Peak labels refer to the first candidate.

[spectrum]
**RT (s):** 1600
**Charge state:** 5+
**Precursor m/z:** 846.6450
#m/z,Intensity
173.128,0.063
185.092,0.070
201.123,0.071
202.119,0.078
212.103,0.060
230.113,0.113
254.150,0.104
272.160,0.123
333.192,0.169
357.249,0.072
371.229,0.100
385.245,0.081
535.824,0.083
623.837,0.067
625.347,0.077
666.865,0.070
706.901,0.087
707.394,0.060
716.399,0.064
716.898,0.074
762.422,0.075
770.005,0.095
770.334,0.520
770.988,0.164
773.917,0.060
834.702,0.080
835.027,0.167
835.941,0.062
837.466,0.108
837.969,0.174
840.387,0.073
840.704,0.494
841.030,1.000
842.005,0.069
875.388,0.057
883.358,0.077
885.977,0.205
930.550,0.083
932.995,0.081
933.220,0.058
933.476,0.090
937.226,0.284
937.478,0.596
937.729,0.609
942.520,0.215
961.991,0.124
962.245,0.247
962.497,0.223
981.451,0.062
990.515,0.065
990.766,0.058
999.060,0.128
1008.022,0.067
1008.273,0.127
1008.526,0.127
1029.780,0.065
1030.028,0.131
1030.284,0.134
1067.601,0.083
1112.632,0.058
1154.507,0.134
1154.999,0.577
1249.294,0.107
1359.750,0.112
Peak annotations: 535.824 [y9++]; 706.901 [y13++]; 885.977 [y16++]; 942.520 [y17++]; 999.060 [y18++]; 1112.632 [y20++]; 1249.294 [y33+++]; 201.123 [b2+]; 272.160 [b3+]; 385.245 [b4+]; 762.422 [y14-NH3++]; 254.150 [b3-H2O+]; 173.128 [a2+]; 357.249 [a4+]
Top candidate: ISAIVPMVSHHDHTEHDVNIIITEQGVADLRGKSPKER
Certainty: very likely, 90%
Chemical formula: C182H298N56O58S
Neutral mass: 4228.189 Da
Order not fixed by the main ion series: I1-S2, P6-V18, N19-I20, T23-Q25, G26-D29, L30-R38

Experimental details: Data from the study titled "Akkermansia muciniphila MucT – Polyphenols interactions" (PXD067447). Sample from Akkermansia muciniphila ATCC BAA-835. Recorded for this sample: strain: MucT (ATCC BAA-835); material: cells; medium: basal medium; treatment: vehicle control; time: 12 h. The protease used was trypsin. These are HCD spectra acquired on Orbitrap Exploris 480.